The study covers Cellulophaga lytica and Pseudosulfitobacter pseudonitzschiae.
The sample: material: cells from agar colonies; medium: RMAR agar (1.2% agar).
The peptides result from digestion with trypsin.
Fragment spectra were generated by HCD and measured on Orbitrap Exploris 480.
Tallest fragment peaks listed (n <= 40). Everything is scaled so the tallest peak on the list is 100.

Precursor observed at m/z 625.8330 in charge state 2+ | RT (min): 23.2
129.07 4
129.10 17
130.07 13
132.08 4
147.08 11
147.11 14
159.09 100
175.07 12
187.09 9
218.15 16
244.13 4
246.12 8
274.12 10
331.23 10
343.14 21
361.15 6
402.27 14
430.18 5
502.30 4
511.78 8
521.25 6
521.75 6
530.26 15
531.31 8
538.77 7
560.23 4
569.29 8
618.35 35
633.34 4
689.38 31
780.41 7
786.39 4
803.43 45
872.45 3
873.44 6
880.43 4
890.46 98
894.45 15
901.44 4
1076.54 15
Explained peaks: 147.11 -> y1 +K; 502.30 -> y4 +NQI; 633.34 -> y5 +M; 780.41 -> y6 +F; 894.45 -> y7 +N; 511.78 -> y8(2+) +K; 569.29 -> y9(2+) +D; 129.10 -> y1-H2O
Rank 1: IDKNFMNQIK
Conf.: fairly confident, 90%
Modifications: none
Elemental formula: C55H91N15O16S
Theoretical neutral mass: 1249.6489 Da
Explained intensity: 13%
Bonds covered: 7 of 9
From protein: MotA/TolQ/ExbB proton channel (Celly_2039, F0RDV0)
Protein positions: 67-76
Observed mass: 1249.651 Da